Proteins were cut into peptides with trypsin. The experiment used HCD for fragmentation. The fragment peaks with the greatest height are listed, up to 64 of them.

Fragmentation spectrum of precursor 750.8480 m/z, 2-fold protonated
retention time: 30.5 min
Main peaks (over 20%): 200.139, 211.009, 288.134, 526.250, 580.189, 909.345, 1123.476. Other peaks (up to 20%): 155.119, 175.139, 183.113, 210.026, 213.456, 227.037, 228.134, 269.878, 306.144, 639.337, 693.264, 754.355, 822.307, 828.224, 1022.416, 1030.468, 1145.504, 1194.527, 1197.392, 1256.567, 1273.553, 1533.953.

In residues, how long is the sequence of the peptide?
Number of residues: 12.

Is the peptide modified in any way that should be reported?
No modifications to list.

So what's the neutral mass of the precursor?
By the relation M = (m/z − 1.00728) × 2, M is 1499.681 Da.

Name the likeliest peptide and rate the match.
NIQDFEDISYEK (99%)

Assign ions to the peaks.
200.139 a2, 228.134 b2, 526.250 y4, 639.337 y5, 754.355 y6, 1030.468 y8, 1145.504 y9, 1273.553 y10

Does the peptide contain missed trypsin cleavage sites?
Missed sites: 0.

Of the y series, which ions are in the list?
y4, y5, y6, y8, y9 and y10.

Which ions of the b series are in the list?
b2.

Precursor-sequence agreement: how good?
m/z calculated: 750.8463. Resulting error: +2.3 ppm.